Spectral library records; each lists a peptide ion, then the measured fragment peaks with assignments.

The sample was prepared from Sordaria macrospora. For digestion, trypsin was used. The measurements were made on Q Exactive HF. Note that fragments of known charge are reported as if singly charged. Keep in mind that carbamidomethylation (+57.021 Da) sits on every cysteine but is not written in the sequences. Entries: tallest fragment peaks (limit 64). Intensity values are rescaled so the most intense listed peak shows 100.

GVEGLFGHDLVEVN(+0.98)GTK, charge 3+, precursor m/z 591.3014
129.102 / 87 "a(2)"
136.076 / 87
143.118 / 37
147.113 / 26 "y(1)"
157.097 / 23 "b(2)"
171.113 / 27
173.130 / 12
175.119 / 30
183.149 / 23
187.072 / 21
199.181 / 14
201.123 / 20
207.113 / 47
211.144 / 17
215.139 / 15
235.107 / 23
267.152 / 33
282.180 / 15
288.203 / 82
296.160 / 41
300.154 / 26 "internal EGL"
362.132 / 17
367.198 / 36
369.227 / 14
376.194 / 13
420.209 / 46 "y(4)"
442.280 / 22
460.252 / 23
466.279 / 48
475.257 / 13
489.279 / 39
519.279 / 22 "y(5)"
539.332 / 21
553.309 / 30
575.280 / 42
602.363 / 23
620.332 / 12
648.318 / 19 "y(6)"
650.328 / 20
667.352 / 48
673.399 / 43
720.435 / 16
721.384 / 36
722.367 / 18
743.881 / 17 "y(14)++"
775.379 / 14
786.487 / 13
812.529 / 28
814.422 / 38
819.511 / 16
820.459 / 13
883.542 / 100
888.470 / 21
927.445 / 17
938.435 / 16
975.495 / 23 "y(9)"
1169.574 / 24 "y(11)"
1297.651 / 13
1316.648 / 29 "y(12)"
1325.621 / 15
1422.673 / 40
1535.761 / 15
1597.775 / 29 "y(15)-H2O"
1615.791 / 38 "y(15)"
Confidence in the match: probable, 90%

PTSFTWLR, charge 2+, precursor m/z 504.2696
70.066 / 100 "immonium P"
72.081 / 54
74.061 / 4 "immonium T"
84.045 / 23
84.081 / 6
86.091 / 4
86.097 / 93 "immonium L/I"
87.056 / 5
101.071 / 17
102.055 / 4
110.071 / 5
115.087 / 4
120.081 / 46 "immonium F"
129.066 / 5
129.102 / 16
130.086 / 6
136.076 / 39
143.118 / 4
147.113 / 6
158.093 / 4 "y(1)-NH3"
159.077 / 4
159.091 / 6 "immonium W"
167.055 / 5
171.113 / 28 "a(2)"
175.119 / 41 "y(1)"
181.096 / 11 "b(2)-H2O"
185.129 / 4
185.165 / 14
197.129 / 6
199.107 / 14 "b(2)"
201.122 / 6
213.159 / 6
219.150 / 20
232.140 / 6
242.148 / 4
247.142 / 4
274.187 / 13
299.060 / 4
300.063 / 11
315.165 / 4
325.188 / 6
332.195 / 5
359.026 / 6
361.219 / 12
394.206 / 4
417.710 / 4
474.283 / 4 "y(3)"
486.336 / 5
490.261 / 24
516.312 / 10
532.304 / 5
557.378 / 13
575.331 / 10 "y(4)"
589.326 / 16
594.318 / 4
595.394 / 4
685.434 / 5
702.398 / 22
722.392 / 11 "y(5)"
756.464 / 5
760.416 / 13
792.420 / 5
809.434 / 68 "y(6)"
910.481 / 51 "y(7)"
Confidence in the match: confident, 99%